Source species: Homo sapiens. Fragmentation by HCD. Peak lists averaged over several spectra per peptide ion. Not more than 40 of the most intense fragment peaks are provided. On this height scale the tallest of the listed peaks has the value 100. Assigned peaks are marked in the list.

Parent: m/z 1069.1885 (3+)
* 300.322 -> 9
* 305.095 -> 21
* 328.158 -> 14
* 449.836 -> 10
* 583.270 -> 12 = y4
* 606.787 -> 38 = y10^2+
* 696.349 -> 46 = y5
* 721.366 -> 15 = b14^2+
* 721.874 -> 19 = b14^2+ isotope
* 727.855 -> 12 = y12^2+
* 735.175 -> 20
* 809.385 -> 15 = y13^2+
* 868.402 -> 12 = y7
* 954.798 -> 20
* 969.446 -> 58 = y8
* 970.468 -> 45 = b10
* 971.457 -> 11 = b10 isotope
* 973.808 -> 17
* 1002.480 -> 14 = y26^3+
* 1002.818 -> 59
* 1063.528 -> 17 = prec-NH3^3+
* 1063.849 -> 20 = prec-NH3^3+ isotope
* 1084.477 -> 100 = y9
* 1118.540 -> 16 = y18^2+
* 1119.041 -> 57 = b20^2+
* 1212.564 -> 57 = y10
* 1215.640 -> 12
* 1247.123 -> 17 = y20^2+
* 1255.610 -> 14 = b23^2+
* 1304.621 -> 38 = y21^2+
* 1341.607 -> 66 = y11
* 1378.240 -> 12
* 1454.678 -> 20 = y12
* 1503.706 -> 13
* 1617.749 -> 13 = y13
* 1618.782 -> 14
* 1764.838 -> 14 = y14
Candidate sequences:
1) SISGPGVDKEPFNLFYIEKDTGDIFC(+57.02)TR | 0.90
Calculated monoisotopic mass: 3204.5438 Da
Bond coverage: 14 of 27
Residues the ladder does not order: S1-I2, S3-V7, K9-E10, P11-L14, G22-D23, F25-R28